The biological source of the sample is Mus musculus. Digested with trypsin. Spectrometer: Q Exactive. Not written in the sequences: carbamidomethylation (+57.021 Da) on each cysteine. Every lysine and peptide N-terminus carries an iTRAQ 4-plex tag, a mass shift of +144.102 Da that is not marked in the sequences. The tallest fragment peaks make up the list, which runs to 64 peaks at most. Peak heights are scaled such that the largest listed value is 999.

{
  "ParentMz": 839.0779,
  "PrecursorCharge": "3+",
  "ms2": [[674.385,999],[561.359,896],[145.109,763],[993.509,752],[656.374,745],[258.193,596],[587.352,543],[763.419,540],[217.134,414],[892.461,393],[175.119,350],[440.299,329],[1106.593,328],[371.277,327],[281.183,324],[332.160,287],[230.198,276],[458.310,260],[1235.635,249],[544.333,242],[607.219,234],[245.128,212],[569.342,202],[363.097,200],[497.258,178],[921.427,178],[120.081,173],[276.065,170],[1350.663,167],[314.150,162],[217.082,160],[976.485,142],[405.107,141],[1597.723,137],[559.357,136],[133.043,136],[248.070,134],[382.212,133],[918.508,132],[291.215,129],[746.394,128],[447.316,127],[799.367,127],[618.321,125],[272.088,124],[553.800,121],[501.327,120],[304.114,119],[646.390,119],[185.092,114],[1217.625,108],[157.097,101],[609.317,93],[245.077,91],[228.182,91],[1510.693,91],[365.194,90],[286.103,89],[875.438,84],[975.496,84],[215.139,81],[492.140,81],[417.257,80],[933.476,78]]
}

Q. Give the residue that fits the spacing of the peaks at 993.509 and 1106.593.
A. Gap: 113.084 | Match: leucine or isoleucine (L/I) | Residue mass: 113.084

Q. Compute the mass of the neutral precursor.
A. 2514.212 Da. Working: subtract the proton mass 1.00728 from the m/z, then multiply by 3.

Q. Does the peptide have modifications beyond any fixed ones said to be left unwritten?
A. No, none.

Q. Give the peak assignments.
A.
120.08 → immonium F
133.04 → immonium C(cam)
145.11 → intact tag
157.10 → internal SP-28
175.12 → y1
185.09 → internal SP
215.14 → internal LT
217.08 → internal SE
217.13 → internal PF-28
230.20 → a1
245.08 → internal DE
245.13 → internal PF
248.07 → internal SC
258.19 → b1
276.07 → internal CD
281.18 → y3^2+
286.10 → internal SES-18
304.11 → internal SES
314.15 → internal SPF-18
332.16 → internal SPF
363.10 → internal SCD
371.28 → b2
382.21 → y5^2+
405.11 → internal CDE
440.30 → b3-18
447.32 → y2
458.31 → b3
492.14 → internal SCDE
497.26 → y7^2+
544.33 → y3-17
553.80 → y8^2+
559.36 → a4
561.36 → y3
569.34 → b4-18
587.35 → b4
607.22 → internal PFSCD
609.32 → y9-18^2+
618.32 → y9^2+
646.39 → a5
656.37 → b5-18
674.39 → b5
746.39 → y5-17
763.42 → y5
799.37 → y12^2+
875.44 → y6-17
892.46 → y6
918.51 → b7
921.43 → y14^2+
975.50 → y7-18
976.49 → y7-17
993.51 → y7
1106.59 → y8
1217.63 → y9-18
1235.64 → y9
1350.66 → y10
1510.69 → y11
1597.72 → y12

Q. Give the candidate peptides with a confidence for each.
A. LLSESPFSCDELTESDNKR 99%

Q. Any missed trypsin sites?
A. Count: 1. Location: after K18.